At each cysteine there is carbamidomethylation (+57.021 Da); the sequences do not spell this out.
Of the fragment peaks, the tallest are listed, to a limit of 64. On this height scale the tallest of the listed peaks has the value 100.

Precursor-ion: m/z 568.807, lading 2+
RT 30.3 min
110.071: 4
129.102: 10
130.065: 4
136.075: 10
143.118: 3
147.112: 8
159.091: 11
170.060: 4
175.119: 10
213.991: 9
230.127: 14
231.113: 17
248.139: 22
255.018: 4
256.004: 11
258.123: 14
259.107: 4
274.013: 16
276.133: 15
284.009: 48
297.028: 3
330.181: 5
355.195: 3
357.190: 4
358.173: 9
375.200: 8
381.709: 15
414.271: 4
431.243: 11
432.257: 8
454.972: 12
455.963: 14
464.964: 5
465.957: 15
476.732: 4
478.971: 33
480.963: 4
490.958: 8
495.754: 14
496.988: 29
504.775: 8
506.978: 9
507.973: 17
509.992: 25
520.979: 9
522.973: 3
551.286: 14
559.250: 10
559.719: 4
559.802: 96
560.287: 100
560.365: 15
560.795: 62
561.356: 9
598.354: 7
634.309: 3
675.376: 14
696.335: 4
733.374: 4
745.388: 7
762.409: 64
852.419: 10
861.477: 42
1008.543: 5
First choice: QFVSN[Deamidated]RRTK (90%)
Mods: deamidation on N5
Intensity explained: 50%
Observed mass: 1135.599 Da
Residues whose order the peaks leave open: R6-T8
Labelled peaks: y1-H2O+ (129.102), y1+ (147.112), a2+ (248.139), b2-H2O+ (258.123), b2-NH3+ (259.107), b2+ (276.133), b3-H2O+ (357.190), b3-NH3+ (358.173), b3+ (375.200), y6++ (381.709), y7++ (431.243), b8++ (495.754), y8++ (504.775), b5-H2O+ (559.250), precursor-H2O++ (559.802), precursor-NH3++ (560.287), y4+ (560.365), y5+ (675.376), y6-NH3+ (745.388), y6+ (762.409), y7+ (861.477), y8+ (1008.543)

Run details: The sample was obtained from Homo sapiens. Fragmentation | HCD.